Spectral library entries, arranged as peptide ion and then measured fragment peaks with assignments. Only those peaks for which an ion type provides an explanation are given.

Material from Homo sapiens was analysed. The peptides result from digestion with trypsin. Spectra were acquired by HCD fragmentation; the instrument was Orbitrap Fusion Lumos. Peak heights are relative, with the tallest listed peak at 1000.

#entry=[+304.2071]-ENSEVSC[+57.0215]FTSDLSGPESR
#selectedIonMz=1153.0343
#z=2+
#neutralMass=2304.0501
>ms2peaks
175.119 [136] y1
262.151 [373] y2
406.261 [92] a1
434.257 [469] b1
471.219 [101] y4-17
488.246 [127] y4
545.266 [177] y5
548.299 [226] b2
632.300 [190] y6
635.332 [123] b3
736.378 [92] a4
745.383 [1000] y7
764.374 [531] b4
863.443 [409] b5
947.442 [112] y9
950.470 [175] b6
1048.487 [105] y10
1110.504 [76] b7
1144.527 [492] precursor-17^2
1355.588 [93] y12
1442.621 [183] y13
1541.687 [71] y14
1560.677 [116] b11
1561.681 [211] b11 iso1
//
Match probability: 0.99